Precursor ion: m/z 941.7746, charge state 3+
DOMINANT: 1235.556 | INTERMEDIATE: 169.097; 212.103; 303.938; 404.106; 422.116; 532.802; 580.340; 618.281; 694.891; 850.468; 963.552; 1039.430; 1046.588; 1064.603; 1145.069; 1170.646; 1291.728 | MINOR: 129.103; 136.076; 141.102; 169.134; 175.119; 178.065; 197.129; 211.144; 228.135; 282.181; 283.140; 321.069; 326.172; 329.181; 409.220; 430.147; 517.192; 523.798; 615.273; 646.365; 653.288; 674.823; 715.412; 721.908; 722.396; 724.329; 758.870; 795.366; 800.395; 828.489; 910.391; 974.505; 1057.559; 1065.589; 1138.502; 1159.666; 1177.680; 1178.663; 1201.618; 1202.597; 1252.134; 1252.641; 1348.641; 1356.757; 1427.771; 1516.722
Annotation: 175.119 -> y1 | 974.505 -> y16++ | 1145.069 -> y19++ | 1201.618 -> y20++ | 1252.134 -> y21++ | 321.069 -> b2 | 422.116 -> b3 | 329.181 -> y6-NH3++ | 404.106 -> b3-H2O | 517.192 -> b4-H2O | 136.076 -> Imm-Y | 1252.641 -> y21++ iso1
What it could be:
* C[Carbamidomethyl]C[Carbamidomethyl]TLPEDQRLPC[Carbamidomethyl]VEDYLSAILN[Deamidated]R: tentative, 45%
* C[Carbamidomethyl]C[Carbamidomethyl]TLPEDQ[Deamidated]RLPC[Carbamidomethyl]VEDYLSAILNR: speculative, 5%
Measured neutral mass: 2822.302 Da

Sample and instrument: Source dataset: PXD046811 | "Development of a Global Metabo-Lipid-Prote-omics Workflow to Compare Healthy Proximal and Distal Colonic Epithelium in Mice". The biological material was derived from Mus musculus. The sample: genotype: wild type; health: healthy. The protease here was trypsin. Data were collected with HCD fragmentation on Q Exactive HF-X.